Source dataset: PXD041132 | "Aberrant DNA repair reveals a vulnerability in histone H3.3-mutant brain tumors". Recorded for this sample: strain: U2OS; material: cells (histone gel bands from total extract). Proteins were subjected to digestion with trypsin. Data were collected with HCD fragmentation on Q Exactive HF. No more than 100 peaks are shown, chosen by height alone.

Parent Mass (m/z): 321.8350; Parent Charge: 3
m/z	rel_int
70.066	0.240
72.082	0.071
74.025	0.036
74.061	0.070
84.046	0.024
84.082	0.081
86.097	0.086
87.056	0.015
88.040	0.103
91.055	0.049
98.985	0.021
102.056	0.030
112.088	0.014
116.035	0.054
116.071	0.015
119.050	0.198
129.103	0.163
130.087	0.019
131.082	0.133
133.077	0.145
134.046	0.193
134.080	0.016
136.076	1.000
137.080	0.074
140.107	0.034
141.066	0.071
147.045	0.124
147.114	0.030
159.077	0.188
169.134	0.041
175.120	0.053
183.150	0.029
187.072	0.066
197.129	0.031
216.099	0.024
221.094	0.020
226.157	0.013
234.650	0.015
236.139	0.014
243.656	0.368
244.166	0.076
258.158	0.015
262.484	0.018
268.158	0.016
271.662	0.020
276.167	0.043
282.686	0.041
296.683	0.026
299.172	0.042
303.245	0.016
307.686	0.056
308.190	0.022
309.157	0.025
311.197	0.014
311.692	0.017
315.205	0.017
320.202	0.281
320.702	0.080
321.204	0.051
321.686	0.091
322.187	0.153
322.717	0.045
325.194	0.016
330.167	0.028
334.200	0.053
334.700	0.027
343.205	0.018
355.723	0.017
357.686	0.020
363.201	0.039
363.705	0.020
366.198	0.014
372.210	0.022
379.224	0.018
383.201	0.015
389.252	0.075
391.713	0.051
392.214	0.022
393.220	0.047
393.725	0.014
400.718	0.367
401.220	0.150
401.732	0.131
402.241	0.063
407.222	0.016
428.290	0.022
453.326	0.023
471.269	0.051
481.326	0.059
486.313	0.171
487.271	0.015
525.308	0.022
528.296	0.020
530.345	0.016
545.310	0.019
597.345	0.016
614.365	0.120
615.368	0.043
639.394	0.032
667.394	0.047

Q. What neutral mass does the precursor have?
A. 962.483 Da = 3 × (m/z − 1.00728).

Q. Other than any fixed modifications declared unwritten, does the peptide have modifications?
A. Modifications to report: none.

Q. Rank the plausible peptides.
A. YGEKRPVD (confident, 98%)

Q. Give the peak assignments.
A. 70.066 P immonium | 72.082 V immonium | 84.046 E-H2O immonium | 84.082 K-NH3 immonium | 88.040 D immonium | 102.056 E immonium | 112.088 R-NH3 immonium | 116.035 y1-H2O | 134.046 y1 | 136.076 Y immonium | 137.080 Y immonium M+1 | 221.094 b2 | 299.172 y5-NH3^2 | 307.686 y5^2 | 308.190 y5^2 M+1 | 309.157 b5-NH3^2 | 330.167 y3 | 357.686 b6-NH3^2 | 363.201 y6-H2O^2 | 363.705 y6-H2O^2 M+1 | 366.198 b6^2 | 372.210 y6^2 | 391.713 y7-H2O^2 | 392.214 y7-H2O^2 M+1 | 400.718 y7^2 | 401.220 y7^2 M+1 | 407.222 b7-NH3^2 | 471.269 GEKR internal | 481.326 KRPV internal | 614.365 y5 | 615.368 y5 M+1

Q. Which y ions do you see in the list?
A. y1, y3, y5, y6 and y7.

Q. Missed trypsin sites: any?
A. 1 in total, after K4.

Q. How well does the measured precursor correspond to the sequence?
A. The error is +1.1 ppm relative to the theoretical m/z of 321.8347.